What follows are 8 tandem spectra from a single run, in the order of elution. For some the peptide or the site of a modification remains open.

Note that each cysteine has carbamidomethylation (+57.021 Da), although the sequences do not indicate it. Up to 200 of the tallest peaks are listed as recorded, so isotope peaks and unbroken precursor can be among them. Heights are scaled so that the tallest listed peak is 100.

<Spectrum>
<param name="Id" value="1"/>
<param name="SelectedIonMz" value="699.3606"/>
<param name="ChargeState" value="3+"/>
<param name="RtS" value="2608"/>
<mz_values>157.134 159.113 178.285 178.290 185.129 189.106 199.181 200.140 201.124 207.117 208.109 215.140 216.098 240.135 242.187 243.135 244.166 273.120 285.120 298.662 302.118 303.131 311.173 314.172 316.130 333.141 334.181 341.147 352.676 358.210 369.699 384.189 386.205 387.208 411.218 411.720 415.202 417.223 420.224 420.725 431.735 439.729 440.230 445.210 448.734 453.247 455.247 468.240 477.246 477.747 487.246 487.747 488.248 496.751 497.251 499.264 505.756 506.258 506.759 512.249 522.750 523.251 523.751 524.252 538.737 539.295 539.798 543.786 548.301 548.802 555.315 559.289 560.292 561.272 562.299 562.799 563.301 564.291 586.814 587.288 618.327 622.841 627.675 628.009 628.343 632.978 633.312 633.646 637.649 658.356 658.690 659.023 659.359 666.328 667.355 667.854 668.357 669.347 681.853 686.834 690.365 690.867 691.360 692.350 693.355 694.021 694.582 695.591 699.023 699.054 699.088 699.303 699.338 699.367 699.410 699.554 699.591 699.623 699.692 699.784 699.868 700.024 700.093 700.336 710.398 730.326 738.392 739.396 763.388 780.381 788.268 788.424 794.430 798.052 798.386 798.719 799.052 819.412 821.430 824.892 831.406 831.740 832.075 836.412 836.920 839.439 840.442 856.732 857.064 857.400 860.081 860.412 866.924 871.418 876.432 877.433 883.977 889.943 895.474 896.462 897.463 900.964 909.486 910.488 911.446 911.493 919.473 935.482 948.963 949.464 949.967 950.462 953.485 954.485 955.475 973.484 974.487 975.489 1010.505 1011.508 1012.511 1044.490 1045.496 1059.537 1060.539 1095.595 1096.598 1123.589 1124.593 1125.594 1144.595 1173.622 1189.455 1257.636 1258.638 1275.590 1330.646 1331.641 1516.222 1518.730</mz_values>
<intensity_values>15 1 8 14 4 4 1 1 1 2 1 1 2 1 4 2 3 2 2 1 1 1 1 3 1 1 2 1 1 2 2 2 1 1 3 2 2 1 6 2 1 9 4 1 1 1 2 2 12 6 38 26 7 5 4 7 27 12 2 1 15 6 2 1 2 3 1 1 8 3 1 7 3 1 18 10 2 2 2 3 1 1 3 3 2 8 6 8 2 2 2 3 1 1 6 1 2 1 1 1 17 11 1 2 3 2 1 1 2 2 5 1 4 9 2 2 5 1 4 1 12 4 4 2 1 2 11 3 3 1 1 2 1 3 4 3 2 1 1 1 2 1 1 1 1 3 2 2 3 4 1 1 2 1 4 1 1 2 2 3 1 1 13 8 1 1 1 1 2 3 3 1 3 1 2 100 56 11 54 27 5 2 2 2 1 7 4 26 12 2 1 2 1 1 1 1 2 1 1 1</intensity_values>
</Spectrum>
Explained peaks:
y8 973.484
y8 iso1 974.487
b12 1010.505
y8++ 487.246
b12 iso1 1011.508
b12++ 505.756
b13 1123.589
y8++ iso1 487.747
b13++ 562.299
y8-CH4SO 909.486
b12++ iso1 506.258
b11++ 477.246
b13 iso1 1124.593
b8 738.392
y8 iso2 975.489
b13++ iso1 562.799
b10-H2O++ 439.729
y8-CH4SO iso1 910.488
y4 559.289
y8++ iso2 488.248
b5 499.264
a13 1095.595
b7 667.355
b9++ 420.224
b11++ iso1 477.747
b12-H2O++ 496.751
b12 iso2 1012.511
a13 iso1 1096.598
y7 876.432
b12-H2O++ iso1 497.251
b10-H2O++ iso1 440.230
b8 iso1 739.396
b9 839.439
b9-H2O++ 411.218
y2 244.166
y4 iso1 560.292
parent-H2O+++ 693.355
b10 896.462
b11 953.485
b13++ iso2 563.301
b8++ 369.699
b9 iso1 840.442
b13 iso2 1125.594
internal TGG 216.098
internal IPGM(ox) 415.202
b9-H2O++ iso1 411.720
b7++ 334.181
internal TGGG 273.120
b12++ iso2 506.759
b7 iso1 668.357
internal PGM(ox)LPW(diox) 730.326
y8-CH4SO++ 455.247
b11-H2O++ 468.240
b9++ iso1 420.725
y7 iso1 877.433
b10++ 448.734
y12 1257.636
y12 iso1 1258.638
b11 iso1 954.485
y9++ 543.786
internal PGM(ox) 302.118
internal AAP 240.135
internal PW(diox) 316.130
y3-NH3 445.210
internal AAPA 311.173
a8 710.398
y8-CH4SO iso2 911.493
b10 iso1 897.463
b9-H2O 821.430
y6 819.412
b6++ 298.662
What it could be:
1. RAEAAPAATGGGIPGM(ox)LPW(diox)PK	85%
Cleavages seen: 13 of 20
Stretches of unproven order: R1-A5, M16-L17, P18-W19, P20-K21

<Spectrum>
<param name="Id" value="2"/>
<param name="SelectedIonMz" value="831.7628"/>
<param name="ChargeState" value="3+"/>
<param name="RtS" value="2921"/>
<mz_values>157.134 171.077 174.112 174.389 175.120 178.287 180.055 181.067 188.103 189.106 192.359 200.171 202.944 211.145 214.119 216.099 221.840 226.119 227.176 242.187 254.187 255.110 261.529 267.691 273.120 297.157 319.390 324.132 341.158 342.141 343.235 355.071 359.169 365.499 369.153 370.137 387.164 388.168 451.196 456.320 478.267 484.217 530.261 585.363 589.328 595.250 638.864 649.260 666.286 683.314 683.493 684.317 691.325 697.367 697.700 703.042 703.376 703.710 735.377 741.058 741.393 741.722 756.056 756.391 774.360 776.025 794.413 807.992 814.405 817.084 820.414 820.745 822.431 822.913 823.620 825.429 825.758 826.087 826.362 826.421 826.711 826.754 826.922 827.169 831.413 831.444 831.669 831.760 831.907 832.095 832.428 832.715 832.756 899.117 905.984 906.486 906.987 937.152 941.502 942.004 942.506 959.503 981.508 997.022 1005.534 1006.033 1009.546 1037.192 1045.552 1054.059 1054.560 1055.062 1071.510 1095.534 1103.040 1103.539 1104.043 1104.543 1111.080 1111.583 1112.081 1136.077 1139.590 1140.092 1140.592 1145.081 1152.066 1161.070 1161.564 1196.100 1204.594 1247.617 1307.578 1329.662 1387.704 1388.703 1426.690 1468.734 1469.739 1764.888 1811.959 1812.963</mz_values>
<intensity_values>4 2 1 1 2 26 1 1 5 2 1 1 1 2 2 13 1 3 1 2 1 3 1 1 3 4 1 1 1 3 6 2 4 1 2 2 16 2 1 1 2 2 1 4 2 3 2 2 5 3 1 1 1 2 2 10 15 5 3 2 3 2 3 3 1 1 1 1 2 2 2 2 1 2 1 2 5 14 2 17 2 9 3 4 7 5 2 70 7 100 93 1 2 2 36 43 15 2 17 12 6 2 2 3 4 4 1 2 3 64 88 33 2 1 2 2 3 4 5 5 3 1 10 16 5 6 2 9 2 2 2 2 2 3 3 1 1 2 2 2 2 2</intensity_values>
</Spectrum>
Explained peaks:
parent+++ iso1 832.095
parent+++ iso2 832.428
y20++ iso1 1054.560
parent+++ 831.760
y20++ 1054.059
y17++ iso1 906.486
y17++ 905.984
y20++ iso2 1055.062
y18++ 941.502
parent-NH3+++ iso1 826.421
b4 387.164
y22++ iso1 1140.092
y17++ iso2 906.987
parent-NH3+++ 826.087
b2 216.099
y18++ iso1 942.004
y22++ 1139.590
parent-NH3+++ iso2 826.754
y3 343.235
y18++ iso2 942.506
b7-NH3 666.286
parent-H2O+++ 825.758
y21++ iso1 1111.583
y22++ iso2 1140.592
a2 188.103
y21++ 1111.080
internal PQA 297.157
y19++ iso1 1006.033
y19++ 1005.534
y5 585.363
a4 359.169
b6-NH3 595.250
internal PQ 226.119
b7 683.314
y19-NH3++ 997.022
y20-NH3++ 1045.552
b3 273.120
y21+++ iso1 741.393
y21++ iso2 1112.081
b3-H2O 255.110
y12 1329.662
y21+++ iso2 741.722
parent+++ iso3 832.756
b4-H2O 369.153
y21+++ 741.058
a2 iso1 189.106
b4-NH3 370.137
internal LP 211.145
b4 iso1 388.168
b13-NH3 1204.594
b5 484.217
b7 iso1 684.317
y4 456.320
internal LI 227.176
What it could be:
1. NTGNPQAPGTLIGASRDE(me)DELPVK	20%
2. NTGNPQAPGTLIGASRDED(me)ELPVK	10%
3. NTGNPQAPGTLIGASR(me)DEDELPVK	5%
Localization is not certain.

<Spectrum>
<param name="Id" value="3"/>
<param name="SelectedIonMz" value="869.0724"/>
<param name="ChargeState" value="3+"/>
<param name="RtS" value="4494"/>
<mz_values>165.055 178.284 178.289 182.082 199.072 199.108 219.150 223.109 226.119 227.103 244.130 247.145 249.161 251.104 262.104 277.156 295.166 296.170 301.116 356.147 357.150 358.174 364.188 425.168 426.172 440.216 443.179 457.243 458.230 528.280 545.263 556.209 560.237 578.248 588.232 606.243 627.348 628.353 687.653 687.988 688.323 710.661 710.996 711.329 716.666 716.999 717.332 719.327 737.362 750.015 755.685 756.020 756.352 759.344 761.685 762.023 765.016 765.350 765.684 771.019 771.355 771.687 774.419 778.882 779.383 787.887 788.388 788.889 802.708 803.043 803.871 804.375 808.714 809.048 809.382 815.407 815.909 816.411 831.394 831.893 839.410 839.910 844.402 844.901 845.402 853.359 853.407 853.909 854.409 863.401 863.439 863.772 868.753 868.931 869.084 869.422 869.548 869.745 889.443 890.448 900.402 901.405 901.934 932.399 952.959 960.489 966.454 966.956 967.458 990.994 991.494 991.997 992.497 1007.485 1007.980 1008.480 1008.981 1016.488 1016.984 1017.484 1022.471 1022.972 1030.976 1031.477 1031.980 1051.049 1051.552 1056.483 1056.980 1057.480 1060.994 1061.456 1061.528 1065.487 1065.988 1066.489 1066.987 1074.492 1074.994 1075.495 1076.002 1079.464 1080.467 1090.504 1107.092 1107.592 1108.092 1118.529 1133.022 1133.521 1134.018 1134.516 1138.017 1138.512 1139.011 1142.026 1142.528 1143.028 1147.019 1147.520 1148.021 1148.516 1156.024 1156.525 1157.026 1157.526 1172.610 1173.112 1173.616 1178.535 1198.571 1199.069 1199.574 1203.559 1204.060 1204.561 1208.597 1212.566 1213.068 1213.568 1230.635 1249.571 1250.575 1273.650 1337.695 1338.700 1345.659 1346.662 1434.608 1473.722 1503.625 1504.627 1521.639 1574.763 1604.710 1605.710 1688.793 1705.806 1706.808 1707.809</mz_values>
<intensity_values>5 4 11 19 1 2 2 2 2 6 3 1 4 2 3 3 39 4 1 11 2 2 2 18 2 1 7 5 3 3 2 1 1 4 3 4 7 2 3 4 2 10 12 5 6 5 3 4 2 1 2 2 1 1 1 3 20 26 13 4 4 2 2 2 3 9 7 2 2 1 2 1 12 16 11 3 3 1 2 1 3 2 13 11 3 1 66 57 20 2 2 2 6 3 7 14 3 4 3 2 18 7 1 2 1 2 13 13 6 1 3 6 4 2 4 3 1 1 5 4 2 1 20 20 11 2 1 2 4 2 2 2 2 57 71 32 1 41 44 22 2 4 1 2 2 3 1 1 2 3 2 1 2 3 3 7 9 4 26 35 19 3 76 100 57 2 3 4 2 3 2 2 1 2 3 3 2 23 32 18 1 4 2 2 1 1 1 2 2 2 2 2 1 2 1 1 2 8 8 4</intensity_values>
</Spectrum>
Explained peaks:
b20++ iso1 1156.525
b20++ 1156.024
b19-H2O++ iso1 1065.988
b15++ 853.407
b15++ iso1 853.909
b19-H2O++ 1065.487
b20++ iso2 1157.026
b19++ iso1 1074.994
b19++ 1074.492
y2 295.166
b20-H2O++ iso1 1147.520
b19-H2O++ iso2 1066.489
b21++ iso1 1213.068
b20-H2O++ 1147.019
b21++ 1212.566
b19++ iso2 1075.495
b18++ 1030.976
b15++ iso2 854.409
b18++ iso1 1031.477
b20-H2O++ iso2 1148.021
y1 182.082
b21++ iso2 1213.568
y7 900.402
b17++ iso1 966.956
b15-H2O++ 844.402
b17++ 966.454
internal PEE 356.147
b18++ iso2 1031.980
b15-H2O++ iso1 844.901
b14++ 787.887
b15 iso1 1706.808
b15 1705.806
b6 627.348
b14++ iso1 788.388
y7 iso1 901.405
internal PEES 443.179
b17++ iso2 967.458
b2-NH3 227.103
b4 457.243
y2 iso1 296.170
internal PEESY 606.243
internal PEESYL 719.327
b15 iso2 1707.809
b2 244.130
b21-NH3++ iso1 1204.561
b5 528.280
b14-H2O++ iso1 779.383
b8 889.443
b15-H2O++ iso2 845.402
y3 458.230
b20-H2O++ iso3 1148.516
y2-H2O 277.156
b21-NH3++ 1204.060
b15-NH3 1688.793
y4 545.263
b7 774.419
b14-H2O++ 778.882
b11 1208.597
internal SY 251.104
internal SY-CO 223.109
b6 iso1 628.353
b20++ iso3 1157.526
b14 1574.763
b14++ iso2 788.889
b13++ 737.362
parent-NH3+++ 863.401
internal SYL 364.188
internal PEE iso1 357.150
internal VF-CO 219.150
b12 iso1 1346.662
b18-NH3++ 1022.471
b19++ iso3 1076.002
b10 1061.528
b8 iso1 890.448
b13 1473.722
b3 358.174
b2-H2O 226.119
b21-H2O++ 1203.559
b12 1345.659
b16++ 901.934
internal VF 247.145
b19-H2O++ iso3 1066.987
b18-NH3++ iso1 1022.972
y19+++ 750.015
b4-NH3 440.216
What it could be:
1. DKNVAVFDTAFHQTMPEESYLY	99%
Cleavages seen: 19 of 21
Stretches of unproven order: D1-K2, T9-A10

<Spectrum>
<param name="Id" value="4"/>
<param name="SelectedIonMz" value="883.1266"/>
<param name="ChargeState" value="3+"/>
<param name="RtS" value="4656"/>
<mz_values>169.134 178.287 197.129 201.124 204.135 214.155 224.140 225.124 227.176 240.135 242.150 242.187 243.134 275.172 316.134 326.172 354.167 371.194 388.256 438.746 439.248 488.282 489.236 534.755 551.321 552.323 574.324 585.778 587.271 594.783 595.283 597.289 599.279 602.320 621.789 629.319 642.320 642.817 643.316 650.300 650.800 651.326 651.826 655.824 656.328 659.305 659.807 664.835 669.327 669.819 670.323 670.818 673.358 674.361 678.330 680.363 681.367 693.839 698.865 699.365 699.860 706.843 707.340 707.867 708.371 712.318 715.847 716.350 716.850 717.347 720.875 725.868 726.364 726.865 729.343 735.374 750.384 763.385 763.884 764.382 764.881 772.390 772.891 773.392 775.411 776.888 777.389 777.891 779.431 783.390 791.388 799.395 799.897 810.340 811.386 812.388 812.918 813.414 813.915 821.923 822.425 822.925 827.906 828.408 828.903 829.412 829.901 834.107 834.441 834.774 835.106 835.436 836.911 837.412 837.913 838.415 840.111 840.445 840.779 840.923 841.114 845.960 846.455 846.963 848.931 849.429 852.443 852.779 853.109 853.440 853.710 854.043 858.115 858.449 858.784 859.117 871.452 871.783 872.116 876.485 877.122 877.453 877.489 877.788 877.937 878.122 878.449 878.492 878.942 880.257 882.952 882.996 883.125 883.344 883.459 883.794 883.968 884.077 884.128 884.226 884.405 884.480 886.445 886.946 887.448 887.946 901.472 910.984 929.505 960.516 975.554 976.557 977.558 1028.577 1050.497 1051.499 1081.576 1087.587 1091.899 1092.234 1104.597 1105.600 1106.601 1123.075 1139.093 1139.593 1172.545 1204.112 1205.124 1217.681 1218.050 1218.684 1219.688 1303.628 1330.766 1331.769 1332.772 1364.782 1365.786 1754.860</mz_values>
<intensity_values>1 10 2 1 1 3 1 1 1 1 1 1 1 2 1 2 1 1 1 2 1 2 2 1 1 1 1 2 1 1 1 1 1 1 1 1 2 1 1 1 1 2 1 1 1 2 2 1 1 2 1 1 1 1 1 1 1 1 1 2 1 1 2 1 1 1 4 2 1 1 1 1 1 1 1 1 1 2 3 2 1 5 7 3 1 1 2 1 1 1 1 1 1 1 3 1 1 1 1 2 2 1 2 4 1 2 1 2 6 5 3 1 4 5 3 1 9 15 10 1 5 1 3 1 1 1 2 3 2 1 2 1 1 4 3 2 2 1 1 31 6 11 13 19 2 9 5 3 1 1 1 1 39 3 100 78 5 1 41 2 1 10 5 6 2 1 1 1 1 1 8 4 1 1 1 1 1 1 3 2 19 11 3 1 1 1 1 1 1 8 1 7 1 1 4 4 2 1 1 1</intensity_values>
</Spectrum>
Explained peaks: nothing assigned
What it could be: unidentified

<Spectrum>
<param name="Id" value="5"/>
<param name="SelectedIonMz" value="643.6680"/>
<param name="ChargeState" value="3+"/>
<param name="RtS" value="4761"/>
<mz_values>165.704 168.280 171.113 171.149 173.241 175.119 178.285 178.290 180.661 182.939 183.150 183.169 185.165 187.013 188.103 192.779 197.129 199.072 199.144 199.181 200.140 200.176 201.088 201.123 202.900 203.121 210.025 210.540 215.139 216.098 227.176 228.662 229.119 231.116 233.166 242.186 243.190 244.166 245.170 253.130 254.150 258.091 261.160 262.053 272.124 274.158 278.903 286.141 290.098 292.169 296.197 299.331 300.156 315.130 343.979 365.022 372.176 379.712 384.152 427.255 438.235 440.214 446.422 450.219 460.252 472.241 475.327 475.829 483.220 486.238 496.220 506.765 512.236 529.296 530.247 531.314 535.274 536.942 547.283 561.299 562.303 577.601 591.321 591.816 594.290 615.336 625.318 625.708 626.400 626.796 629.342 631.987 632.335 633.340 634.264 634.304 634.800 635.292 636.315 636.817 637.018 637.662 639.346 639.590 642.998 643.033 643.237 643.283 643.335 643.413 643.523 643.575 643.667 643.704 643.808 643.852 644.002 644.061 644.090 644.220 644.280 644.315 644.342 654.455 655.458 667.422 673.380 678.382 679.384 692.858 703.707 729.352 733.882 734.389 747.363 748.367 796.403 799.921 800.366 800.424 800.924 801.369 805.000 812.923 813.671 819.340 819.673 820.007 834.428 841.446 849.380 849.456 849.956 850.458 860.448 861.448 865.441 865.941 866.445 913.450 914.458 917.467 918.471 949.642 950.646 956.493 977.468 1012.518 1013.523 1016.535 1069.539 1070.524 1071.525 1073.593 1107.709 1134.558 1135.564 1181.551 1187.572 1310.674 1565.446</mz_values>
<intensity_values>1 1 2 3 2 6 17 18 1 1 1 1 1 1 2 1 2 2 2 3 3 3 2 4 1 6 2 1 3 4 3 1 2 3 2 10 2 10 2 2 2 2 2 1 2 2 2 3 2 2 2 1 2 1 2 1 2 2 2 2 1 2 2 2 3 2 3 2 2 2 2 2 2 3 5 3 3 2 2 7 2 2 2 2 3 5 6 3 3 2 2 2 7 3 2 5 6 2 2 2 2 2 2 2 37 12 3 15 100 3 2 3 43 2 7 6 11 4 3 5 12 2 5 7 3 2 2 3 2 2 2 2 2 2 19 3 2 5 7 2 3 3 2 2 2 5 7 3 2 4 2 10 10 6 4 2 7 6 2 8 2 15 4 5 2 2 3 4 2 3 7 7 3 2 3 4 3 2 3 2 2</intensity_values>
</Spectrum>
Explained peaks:
parent+++ 643.667
y7 747.363
y9 917.467
b8 913.450
y5 561.299
b7 800.366
y6 632.335
b10 1069.539
y1 175.119
b9 1012.518
y8 860.448
y9 iso1 918.471
y4 460.252
b7 iso1 801.369
y7 iso1 748.367
internal GID 286.141
y10 1016.535
y6 iso1 633.340
parent-H2O+++ 637.662
b8 iso1 914.458
b2 171.113
y8 iso1 861.448
y7-H2O 729.352
b3 300.156
b9 iso1 1013.523
y5 iso1 562.303
What it could be:
1. VAEE(me)IEDIVGIDATDAVR	35%
2. VAEEIE(me)DIVGIDATDAVR	35%
3. VAEEIED(me)IVGIDATDAVR	15%
Localization is not certain.

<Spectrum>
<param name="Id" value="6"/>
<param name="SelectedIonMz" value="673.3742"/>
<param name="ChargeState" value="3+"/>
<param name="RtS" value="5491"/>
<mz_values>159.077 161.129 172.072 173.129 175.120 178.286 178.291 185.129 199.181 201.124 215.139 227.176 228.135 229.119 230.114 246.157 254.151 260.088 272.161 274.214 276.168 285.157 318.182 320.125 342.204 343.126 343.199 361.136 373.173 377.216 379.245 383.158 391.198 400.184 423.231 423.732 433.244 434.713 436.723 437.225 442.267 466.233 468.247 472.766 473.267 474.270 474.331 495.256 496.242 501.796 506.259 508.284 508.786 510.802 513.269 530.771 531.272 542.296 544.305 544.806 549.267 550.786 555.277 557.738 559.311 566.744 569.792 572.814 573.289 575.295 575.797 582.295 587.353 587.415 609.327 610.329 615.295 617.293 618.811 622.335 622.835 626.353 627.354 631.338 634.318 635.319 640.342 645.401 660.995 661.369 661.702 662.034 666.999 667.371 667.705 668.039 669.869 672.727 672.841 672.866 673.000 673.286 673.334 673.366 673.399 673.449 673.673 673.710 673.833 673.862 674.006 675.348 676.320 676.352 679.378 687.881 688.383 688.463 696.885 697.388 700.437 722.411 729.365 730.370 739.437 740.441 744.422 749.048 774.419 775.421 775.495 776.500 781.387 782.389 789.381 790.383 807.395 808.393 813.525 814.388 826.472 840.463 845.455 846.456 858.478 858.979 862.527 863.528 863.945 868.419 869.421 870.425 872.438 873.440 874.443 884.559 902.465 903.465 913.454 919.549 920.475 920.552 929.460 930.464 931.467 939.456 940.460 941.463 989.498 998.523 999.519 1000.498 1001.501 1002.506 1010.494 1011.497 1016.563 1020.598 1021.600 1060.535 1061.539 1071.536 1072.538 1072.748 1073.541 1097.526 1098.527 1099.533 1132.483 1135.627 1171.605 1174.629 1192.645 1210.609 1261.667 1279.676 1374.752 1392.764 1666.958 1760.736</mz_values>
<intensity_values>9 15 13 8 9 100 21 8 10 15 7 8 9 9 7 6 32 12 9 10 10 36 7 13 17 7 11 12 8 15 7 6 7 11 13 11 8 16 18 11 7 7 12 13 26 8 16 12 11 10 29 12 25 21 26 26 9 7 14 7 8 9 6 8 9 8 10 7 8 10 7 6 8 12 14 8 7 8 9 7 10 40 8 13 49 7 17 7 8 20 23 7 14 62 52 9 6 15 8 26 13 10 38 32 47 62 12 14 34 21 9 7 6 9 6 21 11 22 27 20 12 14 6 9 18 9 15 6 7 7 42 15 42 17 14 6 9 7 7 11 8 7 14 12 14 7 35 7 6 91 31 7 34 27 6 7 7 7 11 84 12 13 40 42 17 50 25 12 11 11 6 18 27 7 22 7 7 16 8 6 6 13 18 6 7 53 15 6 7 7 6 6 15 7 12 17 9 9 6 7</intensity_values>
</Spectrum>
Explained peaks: nothing assigned
What it could be: no confident match

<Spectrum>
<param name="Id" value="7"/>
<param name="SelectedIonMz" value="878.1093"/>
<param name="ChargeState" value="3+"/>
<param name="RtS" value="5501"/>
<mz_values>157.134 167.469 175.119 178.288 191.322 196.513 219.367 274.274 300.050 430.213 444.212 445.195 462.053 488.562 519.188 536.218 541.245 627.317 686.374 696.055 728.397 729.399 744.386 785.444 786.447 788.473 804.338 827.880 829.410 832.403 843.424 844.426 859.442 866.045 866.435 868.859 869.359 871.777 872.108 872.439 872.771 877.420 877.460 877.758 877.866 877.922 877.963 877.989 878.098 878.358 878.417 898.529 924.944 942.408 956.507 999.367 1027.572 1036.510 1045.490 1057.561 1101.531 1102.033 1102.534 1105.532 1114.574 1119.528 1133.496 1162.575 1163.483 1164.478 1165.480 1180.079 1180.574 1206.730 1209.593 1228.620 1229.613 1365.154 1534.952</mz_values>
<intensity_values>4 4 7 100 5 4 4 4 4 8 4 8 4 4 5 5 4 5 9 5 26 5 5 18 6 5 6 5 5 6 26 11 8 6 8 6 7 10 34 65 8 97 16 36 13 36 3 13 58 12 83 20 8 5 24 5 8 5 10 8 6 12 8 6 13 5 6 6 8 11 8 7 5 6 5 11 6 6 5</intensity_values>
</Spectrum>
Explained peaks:
parent-NH3+++ 872.439
parent-H2O+++ 872.108
y6 728.397
y7 843.424
y8 956.507
b8 898.529
b7 785.444
y10 1114.574
y11 1228.620
y22+++ 844.426
b6 686.374
y9 1057.561
b4 445.195
b9 1027.572
parent-NH3+++ iso1 872.771
y1 175.119
b7 iso1 786.447
y11 iso1 1229.613
y6 iso1 729.399
What it could be:
1. TDLDKLVIEM(ox)ETNGTIDPE(me)EAIR	45%
2. TDLDKLVIEM(ox)ETNGTIDPEE(me)AIR	45%
Localization is not certain.

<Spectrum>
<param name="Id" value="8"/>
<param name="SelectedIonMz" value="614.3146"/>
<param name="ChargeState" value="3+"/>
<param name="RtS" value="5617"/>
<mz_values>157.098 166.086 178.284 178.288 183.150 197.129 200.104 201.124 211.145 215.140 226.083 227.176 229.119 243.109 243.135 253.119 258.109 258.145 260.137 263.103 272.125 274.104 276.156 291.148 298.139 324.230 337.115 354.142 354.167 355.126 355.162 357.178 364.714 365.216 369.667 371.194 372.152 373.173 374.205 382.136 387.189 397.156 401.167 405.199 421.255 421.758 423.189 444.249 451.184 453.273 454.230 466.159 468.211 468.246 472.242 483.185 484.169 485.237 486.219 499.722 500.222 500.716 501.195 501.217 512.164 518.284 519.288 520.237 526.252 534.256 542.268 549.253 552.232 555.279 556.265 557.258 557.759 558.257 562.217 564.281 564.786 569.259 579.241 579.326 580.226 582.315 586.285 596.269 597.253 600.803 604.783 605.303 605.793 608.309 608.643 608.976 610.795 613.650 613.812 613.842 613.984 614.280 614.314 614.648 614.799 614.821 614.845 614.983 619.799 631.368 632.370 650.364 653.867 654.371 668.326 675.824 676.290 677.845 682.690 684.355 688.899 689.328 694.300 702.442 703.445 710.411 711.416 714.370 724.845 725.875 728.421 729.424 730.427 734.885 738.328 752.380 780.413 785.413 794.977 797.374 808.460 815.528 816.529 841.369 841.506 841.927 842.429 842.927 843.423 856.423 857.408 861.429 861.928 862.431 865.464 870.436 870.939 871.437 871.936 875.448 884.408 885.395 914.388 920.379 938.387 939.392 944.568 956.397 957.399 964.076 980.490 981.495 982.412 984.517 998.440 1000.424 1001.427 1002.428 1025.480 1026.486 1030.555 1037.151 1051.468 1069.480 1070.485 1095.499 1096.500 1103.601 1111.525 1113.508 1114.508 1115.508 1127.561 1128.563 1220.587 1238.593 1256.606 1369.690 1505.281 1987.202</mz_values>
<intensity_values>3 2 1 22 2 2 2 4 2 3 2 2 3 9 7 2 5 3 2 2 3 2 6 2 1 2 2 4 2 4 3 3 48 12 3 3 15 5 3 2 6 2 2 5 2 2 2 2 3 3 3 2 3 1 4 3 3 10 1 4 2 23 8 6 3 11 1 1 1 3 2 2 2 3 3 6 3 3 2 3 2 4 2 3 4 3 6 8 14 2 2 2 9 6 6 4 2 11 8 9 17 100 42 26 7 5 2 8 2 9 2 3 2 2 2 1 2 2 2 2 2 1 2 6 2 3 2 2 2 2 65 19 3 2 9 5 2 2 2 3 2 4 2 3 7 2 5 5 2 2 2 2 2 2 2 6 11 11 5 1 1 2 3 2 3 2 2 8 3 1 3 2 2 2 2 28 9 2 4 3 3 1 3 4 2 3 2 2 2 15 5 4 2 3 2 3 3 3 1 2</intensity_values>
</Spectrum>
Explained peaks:
y6 728.421
y6++ 364.714
parent+++ 614.314
b9 1000.424
parent+++ iso1 614.648
y6 iso1 729.424
b10 1113.508
y6++ iso1 365.216
y4 518.284
b9 iso1 1001.427
y5 631.368
y7 841.506
internal IE 243.135
parent-H2O+++ iso1 608.643
y2 276.156
parent-H2O+++ 608.309
y3-H2O 387.189
b10 iso1 1114.508
y3 405.199
b4 373.173
b5 472.242
internal TV 201.124
b10 iso2 1115.508
parent-H2O+++ iso2 608.976
y8 980.490
y2-H2O 258.145
b4-H2O 355.162
internal PLLEE 582.315
b2 157.098
y10 1256.606
b3 272.125
y9-H2O++ 555.279
internal IE-CO 215.140
internal PLLE 453.273
b10-H2O 1095.499
y9 iso1 1128.563
y10-H2O 1238.593
y11 1369.690
y6-H2O 710.411
b5-H2O 454.230
y9++ 564.281
y6 iso2 730.427
internal LP-CO 183.150
y9++ iso1 564.786
b9-H2O 982.412
internal LP 211.145
y5 iso1 632.370
y9 1127.561
a5 444.249
b9 iso2 1002.428
y12++ 734.885
y8 iso1 981.495
y10-H2O++ 619.799
internal LL 227.176
internal LPL 324.230
b7 714.370
y12-H2O++ 725.875
internal GDT 274.104
y6-H2O iso1 711.416
y7++ iso1 421.758
y7++ 421.255
y13++ 785.413
b10-H2O iso1 1096.500
y4 iso1 519.288
What it could be:
1. VGDTVIEFDLPLLEEK with an aluminium ion in place of three protons (+23.958 Da) (unlocalised)	90%

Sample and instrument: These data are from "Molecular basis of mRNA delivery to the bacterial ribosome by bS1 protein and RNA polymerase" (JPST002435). The biological material was derived from Escherichia coli. The sample: fraction: peptide SEC fraction 8. Cleavage enzyme: trypsin. The spectra come from Orbitrap Fusion Lumos, and fragmentation was by HCD.